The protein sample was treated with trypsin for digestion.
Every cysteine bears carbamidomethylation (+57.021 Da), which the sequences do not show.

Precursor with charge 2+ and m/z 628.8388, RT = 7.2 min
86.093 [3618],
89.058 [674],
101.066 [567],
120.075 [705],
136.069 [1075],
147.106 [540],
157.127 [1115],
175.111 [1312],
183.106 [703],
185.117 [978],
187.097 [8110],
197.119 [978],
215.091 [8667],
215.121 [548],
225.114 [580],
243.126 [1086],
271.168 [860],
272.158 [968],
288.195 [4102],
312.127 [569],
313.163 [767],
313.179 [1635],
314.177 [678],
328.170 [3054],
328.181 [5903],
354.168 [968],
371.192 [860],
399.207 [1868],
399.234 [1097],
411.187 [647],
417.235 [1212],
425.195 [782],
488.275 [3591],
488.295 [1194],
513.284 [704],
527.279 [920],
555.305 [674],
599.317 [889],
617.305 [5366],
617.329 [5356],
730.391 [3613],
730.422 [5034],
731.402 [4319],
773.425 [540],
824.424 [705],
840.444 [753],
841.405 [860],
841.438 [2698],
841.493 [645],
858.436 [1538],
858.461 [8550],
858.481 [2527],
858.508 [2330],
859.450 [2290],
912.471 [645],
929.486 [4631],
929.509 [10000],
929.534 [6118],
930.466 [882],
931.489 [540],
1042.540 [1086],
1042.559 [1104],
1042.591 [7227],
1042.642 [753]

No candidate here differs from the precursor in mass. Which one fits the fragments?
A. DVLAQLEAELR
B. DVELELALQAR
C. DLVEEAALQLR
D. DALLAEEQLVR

Final answer: A, DVLAQLEAELR. Count the b and y ions that match: 9 for A, 1 for B, 3 for C and 1 for D.

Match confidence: 0.99
Assignments: {"488.275": "y4", "617.329": "y5", "730.422": "y6", "858.461": "y7", "929.509": "y8", "1042.591": "y9", "328.181": "b3", "527.279": "b5", "840.444": "b8", "399.234": "y3-H2O", "599.317": "y5-H2O", "841.438": "y7-NH3", "912.471": "y8-NH3", "513.284": "y9-NH3(2+)", "371.192": "internal QLE"}